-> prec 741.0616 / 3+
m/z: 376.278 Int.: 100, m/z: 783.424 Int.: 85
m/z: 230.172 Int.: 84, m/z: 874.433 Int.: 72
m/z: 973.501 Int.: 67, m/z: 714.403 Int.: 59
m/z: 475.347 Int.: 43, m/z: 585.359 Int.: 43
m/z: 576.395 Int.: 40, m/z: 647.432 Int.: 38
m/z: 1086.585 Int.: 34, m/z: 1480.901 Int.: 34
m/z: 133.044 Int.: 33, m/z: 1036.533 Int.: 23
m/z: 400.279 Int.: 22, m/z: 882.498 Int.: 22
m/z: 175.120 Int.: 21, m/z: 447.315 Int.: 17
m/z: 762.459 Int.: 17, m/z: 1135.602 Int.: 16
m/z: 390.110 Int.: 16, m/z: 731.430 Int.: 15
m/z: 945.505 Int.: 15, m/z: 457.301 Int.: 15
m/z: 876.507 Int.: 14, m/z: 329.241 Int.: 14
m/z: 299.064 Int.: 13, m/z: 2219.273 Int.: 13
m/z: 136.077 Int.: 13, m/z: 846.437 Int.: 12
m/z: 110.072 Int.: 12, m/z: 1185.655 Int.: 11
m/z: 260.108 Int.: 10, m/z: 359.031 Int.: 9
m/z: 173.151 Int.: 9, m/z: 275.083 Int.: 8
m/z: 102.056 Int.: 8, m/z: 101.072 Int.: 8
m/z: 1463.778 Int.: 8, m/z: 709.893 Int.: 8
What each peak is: y1 +K[TMT6plex] = 376.278, y2 +V = 475.347, y3 +T = 576.395, y4 +A = 647.432, y5 +D = 762.459, y6 +N = 876.507, y7 +C[Carbamidomethyl] = 1036.533, y8 +V = 1135.602, b1 +[TMT6plex]-V = 329.241, b2 +A = 400.279, b3 +G = 457.301, b4 +Q = 585.359, b5 +E = 714.403, b6 +C[Carbamidomethyl] = 874.433, b7 +V = 973.501, b8 +I = 1086.585, b9 +V = 1185.655, a6 = 846.437, a7 = 945.505, int. C[Carbamidomethyl]V = 260.108, int. C[Carbamidomethyl]N = 275.083, int. C[Carbamidomethyl]ND = 390.110, immonium Q = 101.072, immonium E = 102.056, immonium C(cam) = 133.044, whole tag = 230.172
Candidate: [TMT6plex]-VAGQEC[Carbamidomethyl]VIVC[Carbamidomethyl]NDATVK[TMT6plex]
Match probability: 0.99
Mods: a TMT 6/10/11-plex tag on the N-terminus, carbamidomethylation on C6, carbamidomethylation on C10 and a TMT 6/10/11-plex tag on K16 | Error: -0.8 ppm | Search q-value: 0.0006

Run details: The sample was sourced from Cupriavidus necator H16. The sample: strain: H16; material: cells. Digest: trypsin. Mass spectrometer: Q Exactive. Fragment peaks have been charge-reduced to 1+ wherever their charge could be determined.